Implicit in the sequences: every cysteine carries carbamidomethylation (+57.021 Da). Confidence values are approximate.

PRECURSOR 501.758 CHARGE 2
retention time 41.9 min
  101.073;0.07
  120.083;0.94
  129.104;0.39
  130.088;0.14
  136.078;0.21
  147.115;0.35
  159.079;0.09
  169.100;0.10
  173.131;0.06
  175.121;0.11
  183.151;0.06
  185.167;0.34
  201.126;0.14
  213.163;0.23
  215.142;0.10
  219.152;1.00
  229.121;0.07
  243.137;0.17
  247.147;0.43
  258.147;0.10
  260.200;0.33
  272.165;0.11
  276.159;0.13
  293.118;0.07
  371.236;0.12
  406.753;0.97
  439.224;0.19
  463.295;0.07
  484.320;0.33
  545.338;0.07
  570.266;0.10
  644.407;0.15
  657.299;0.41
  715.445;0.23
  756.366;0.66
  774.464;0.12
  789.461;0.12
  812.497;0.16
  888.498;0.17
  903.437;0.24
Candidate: VFVSMYEK
Chance of being right: 0.99
Also possible: -
PTMs: none
Molecular formula: C47H71N9O13S
Monoisotopic mass: 1001.4892 Da
Explained intensity: 54%
Backbone bonds with an ion: 7 of 7
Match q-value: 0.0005
From protein: Valine--tRNA ligase (valS, A0AAW9KDL0)
Organism: Carnobacterium maltaromaticum
Order not shown by the fragments: none
Annotation: y1 = 147.115, y2 = 276.159, y3 = 439.224, y4 = 570.266, y5 = 657.299, y6 = 756.366, y7 = 903.437, b2 = 247.147, y1-H2O = 129.104, y1-NH3 = 130.088, y2-H2O = 258.147, a2 = 219.152, internal YE = 293.118, imm(F) = 120.083, imm(Y) = 136.078

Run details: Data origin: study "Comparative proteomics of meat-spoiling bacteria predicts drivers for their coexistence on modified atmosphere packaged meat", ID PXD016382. Sample conditions: material: bacterial cells; medium: meat simulation medium; time: exponential growth phase. Cleavage enzyme: trypsin. Instrument: Q Exactive HF-X (fragmentation by HCD).